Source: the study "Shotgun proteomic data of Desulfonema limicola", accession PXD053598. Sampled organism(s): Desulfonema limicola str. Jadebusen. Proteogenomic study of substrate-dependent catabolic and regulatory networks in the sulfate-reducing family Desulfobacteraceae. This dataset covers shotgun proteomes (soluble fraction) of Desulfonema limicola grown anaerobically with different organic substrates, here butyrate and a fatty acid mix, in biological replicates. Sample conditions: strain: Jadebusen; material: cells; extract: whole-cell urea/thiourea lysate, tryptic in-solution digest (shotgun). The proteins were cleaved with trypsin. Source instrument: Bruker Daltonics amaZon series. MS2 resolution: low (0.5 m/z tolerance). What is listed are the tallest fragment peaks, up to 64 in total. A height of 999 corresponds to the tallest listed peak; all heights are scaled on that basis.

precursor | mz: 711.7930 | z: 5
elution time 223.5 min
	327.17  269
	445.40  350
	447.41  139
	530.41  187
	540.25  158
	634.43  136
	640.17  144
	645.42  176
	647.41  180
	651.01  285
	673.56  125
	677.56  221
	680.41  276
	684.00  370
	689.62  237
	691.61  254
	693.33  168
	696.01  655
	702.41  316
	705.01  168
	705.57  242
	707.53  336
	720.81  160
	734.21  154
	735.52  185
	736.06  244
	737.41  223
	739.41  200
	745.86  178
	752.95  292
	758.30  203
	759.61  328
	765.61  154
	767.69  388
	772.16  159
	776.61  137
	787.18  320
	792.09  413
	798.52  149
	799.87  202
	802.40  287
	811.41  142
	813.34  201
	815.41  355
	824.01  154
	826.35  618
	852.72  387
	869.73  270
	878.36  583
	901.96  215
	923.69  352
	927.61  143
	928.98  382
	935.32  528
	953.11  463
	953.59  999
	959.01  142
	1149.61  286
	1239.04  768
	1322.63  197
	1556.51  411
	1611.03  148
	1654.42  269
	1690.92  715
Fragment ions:
445.40 y4
815.41 y8
689.62 y19^3+
878.36 y24^3+
767.69 b8
923.69 b10
745.86 b15^2+
1690.92 b32^2+
798.52 y8-NH3
1149.61 b22^2+ or b12
Peptide call: ADILIVAAGVPELVKPEWIKPGAC[+57.0215]VIDVGVNRVG
Probability correct: 85%
Alternatives: nothing close
Modified residues: carbamidomethylation on C24 | Chemical formula: C162H268N42O45S | Calculated monoisotopic mass: 3553.9694 Da | Share of listed intensity explained: 19% | Bonds covered: 6 of 33 | From protein: Bifunctional protein FolD (folD, A0A975GHJ6) | Measured neutral mass: 3553.929 Da | Cleavage: one end was not made by the enzyme